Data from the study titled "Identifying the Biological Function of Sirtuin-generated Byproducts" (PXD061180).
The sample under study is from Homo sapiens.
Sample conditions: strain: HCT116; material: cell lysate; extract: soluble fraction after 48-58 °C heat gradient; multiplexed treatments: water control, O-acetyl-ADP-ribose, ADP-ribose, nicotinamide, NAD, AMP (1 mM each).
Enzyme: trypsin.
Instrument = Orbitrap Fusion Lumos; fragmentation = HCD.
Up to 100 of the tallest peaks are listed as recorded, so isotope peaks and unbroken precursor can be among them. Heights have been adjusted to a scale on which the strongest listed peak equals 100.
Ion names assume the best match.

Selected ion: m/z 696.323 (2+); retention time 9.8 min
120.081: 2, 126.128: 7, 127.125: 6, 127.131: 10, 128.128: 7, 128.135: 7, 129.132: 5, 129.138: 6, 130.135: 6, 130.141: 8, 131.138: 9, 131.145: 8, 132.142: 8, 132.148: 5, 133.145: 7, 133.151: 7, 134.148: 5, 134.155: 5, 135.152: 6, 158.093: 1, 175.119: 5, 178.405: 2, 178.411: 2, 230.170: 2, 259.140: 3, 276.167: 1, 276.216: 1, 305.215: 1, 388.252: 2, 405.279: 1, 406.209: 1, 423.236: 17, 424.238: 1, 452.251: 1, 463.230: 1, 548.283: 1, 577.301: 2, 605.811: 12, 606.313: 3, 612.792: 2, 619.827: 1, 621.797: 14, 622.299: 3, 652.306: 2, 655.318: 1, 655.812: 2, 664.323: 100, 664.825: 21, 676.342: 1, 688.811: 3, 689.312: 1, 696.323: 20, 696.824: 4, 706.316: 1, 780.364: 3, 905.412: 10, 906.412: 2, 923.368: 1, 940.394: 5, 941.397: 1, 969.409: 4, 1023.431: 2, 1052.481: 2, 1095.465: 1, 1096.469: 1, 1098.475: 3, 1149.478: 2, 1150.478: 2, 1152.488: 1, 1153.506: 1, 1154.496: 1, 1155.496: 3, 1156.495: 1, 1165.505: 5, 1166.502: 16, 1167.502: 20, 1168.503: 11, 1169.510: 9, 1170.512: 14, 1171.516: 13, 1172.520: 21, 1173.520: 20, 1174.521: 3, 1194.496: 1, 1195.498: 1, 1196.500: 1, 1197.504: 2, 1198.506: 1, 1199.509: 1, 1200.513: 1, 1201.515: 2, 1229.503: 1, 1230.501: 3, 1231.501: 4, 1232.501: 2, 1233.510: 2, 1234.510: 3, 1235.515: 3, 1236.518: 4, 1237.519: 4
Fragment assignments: 175.119 y1 +R; 276.167 y2 +T; 423.236 y3 +F; 652.306 y6 +GGD; 780.364 y7 +Q; 940.394 y8 +C(+57.02); 452.251 b1 +(+304.21)-M(+15.99); 969.409 b6; 158.093 y1-NH3; 259.140 y2-NH3; 406.209 y3-NH3; 923.368 y8-NH3; 548.283 b2-CH4SO; 676.342 b3-CH4SO; 905.412 b6-CH4SO; 1052.481 b7-CH4SO; 1098.475 b7-H2O; 1199.509 b8-H2O; 664.323 parent-CH4SO 2+; 696.323 parent 2+; 120.081 imm. F; 305.215 intact tag; 126.128 reporter; 127.125 reporter; 127.131 reporter; 128.128 reporter; 128.135 reporter; 129.132 reporter; 129.138 reporter; 130.135 reporter; 130.141 reporter; 131.138 reporter; 131.145 reporter; 132.142 reporter; 132.148 reporter; 133.145 reporter; 133.151 reporter; 134.148 reporter; 134.155 reporter; 135.152 reporter; 424.238 y3 iso1; 664.825 parent-CH4SO 2+ iso1; 696.824 parent 2+ iso1; 906.412 b6-CH4SO iso1; 941.397 y8 iso1; 1200.513 b8-H2O iso1; 1201.515 b8-H2O iso2
Best hit: (+304.21)-M(+15.99)C(+57.02)QGGDFTR
Confidence in the match: secure
Modifications: a TMTpro tag on the N-terminus, oxidation on M1 and carbamidomethylation on C2 | Theoretical neutral mass: 1390.6294 Da | Neutral mass: 1390.631 Da | Stretches of unproven order: G4-D6